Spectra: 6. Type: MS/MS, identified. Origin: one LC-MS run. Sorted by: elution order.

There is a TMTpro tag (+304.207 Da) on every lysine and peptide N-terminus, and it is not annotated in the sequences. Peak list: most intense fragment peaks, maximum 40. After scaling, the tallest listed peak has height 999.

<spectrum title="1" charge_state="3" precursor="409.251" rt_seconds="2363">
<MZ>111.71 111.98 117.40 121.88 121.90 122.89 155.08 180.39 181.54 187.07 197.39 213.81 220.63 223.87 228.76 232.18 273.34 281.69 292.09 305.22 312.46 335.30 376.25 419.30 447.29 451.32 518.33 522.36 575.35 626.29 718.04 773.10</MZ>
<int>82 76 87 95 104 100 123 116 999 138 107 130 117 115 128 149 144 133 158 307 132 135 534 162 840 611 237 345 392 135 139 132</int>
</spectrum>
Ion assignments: 187.07: int(GE); 305.22: whole tag; 376.25: b1; 419.30: a2; 447.29: b2; 451.32: y1; 518.33: b3; 522.36: y2; 575.35: b4
Leading candidate: AAAGEAK, very high
Cleavages seen: 6 of 6
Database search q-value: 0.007
Protein's organism: Mus musculus
Order taken from the database: none

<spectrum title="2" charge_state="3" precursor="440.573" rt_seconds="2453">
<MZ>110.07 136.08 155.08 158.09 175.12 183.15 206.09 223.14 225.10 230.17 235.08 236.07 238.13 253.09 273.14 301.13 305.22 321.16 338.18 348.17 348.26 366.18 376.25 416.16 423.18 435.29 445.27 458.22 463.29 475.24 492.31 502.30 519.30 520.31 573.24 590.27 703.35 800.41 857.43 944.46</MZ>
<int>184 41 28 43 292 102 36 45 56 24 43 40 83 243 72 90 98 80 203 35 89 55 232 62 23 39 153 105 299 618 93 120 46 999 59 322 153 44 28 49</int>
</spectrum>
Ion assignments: 110.07: imm(H); 136.08: imm(Y); 155.08: int(GP); 158.09: y1-NH3; 175.12: y1; 225.10: int(DH-CO); 238.13: y3^2; 253.09: int(DH); 273.14: int(HY-CO); 301.13: int(HY); 305.22: whole tag; 321.16: y2-NH3; 338.18: y2; 348.26: a1; 366.18: int(IDH); 376.25: b1; 416.16: int(DHY); 435.29: a2; 445.27: b2-H2O; 458.22: y3-NH3; 463.29: b2; 475.24: y3; 492.31: a3; 502.30: b3-H2O; 520.31: b3; 573.24: y4-NH3; 590.27: y4; 703.35: y5; 800.41: y6; 857.43: y7; 944.46: y8
Leading candidate: ASGPIDHYR, very high
Cleavages seen: 8 of 8
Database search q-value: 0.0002
Protein's organism: Mus musculus
Order taken from the database: none

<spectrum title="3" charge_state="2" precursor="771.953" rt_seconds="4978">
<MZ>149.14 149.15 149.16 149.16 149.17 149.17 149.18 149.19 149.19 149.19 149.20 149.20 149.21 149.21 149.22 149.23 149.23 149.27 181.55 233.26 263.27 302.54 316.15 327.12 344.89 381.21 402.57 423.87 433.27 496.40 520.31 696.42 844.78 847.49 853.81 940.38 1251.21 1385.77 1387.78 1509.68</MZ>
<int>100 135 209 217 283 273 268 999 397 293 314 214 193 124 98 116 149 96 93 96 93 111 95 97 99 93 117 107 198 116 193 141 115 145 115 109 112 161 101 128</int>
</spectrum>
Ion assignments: 433.27: b1; 520.31: b2; 696.42: y4; 847.49: b5
Leading candidate: QSVLDGTSK, high
Cleavages seen: 3 of 8
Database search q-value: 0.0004
Order taken from the database: V3-D5, G6-K9

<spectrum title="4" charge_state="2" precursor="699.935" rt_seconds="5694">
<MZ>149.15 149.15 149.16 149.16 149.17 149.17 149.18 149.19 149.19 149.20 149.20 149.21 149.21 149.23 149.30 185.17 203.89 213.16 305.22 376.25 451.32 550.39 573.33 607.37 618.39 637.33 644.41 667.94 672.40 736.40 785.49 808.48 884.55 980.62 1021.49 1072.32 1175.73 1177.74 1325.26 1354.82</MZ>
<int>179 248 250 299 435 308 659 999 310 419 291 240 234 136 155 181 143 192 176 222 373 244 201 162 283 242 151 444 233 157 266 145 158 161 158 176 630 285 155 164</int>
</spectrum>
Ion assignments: 305.22: whole tag; 376.25: b1; 451.32: y1; 550.39: y2; 573.33: b4-CH4SO; 637.33: b4; 667.94: precursor-CH4SO^2; 672.40: b5-CH4SO; 736.40: b5; 785.49: b6-CH4SO; 884.55: b7-CH4SO
Leading candidate: AGGM[+15.9949]VLVK, high
Cleavages seen: 5 of 7
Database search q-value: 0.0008
Protein's organism: Mus musculus
Order taken from the database: G2-M4

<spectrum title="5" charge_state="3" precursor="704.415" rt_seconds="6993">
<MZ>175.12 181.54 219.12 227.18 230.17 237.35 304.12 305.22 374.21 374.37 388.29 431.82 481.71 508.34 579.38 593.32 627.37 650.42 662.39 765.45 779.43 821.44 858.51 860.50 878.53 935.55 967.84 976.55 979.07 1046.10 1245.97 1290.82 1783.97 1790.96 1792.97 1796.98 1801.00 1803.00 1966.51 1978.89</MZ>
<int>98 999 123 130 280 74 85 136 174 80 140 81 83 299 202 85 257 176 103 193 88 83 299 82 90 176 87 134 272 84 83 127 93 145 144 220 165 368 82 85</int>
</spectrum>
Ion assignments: 175.12: y1; 305.22: whole tag; 593.32: b3; 627.37: b6^2; 662.39: y6; 821.44: b5; 858.51: y8; 860.50: y13^2; 1290.82: y9
Leading candidate: SNSVEKPVSSLLSR, high
Cleavages seen: 6 of 13
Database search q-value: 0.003
Protein's organism: Mus musculus
Order taken from the database: N2-S3, V4-E5, P7-V8, S9-S13

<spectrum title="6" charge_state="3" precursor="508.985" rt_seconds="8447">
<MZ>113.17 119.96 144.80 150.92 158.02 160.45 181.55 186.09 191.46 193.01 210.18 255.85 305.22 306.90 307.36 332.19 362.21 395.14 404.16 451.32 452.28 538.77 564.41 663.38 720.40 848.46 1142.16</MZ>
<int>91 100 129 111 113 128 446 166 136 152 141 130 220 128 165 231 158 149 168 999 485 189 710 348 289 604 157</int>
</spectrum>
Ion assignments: 186.09: int(GQ); 305.22: whole tag; 451.32: y1; 452.28: b1; 564.41: y2; 663.38: b4; 720.40: b5; 848.46: b6
Leading candidate: FGPGGQLLK, very high
Cleavages seen: 6 of 8
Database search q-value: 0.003
Protein's organism: Mus musculus
Order taken from the database: G2-G4

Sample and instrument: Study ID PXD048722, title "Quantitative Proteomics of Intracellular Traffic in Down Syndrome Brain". Source species: Mus musculus. Experimental condition: strain: Ts65Dn x B6C3F1 offspring; material: cerebral cortex synaptic fraction; extract: Triton-insoluble synaptic fraction. The digesting enzyme was trypsin. MS/MS acquired on Orbitrap Fusion.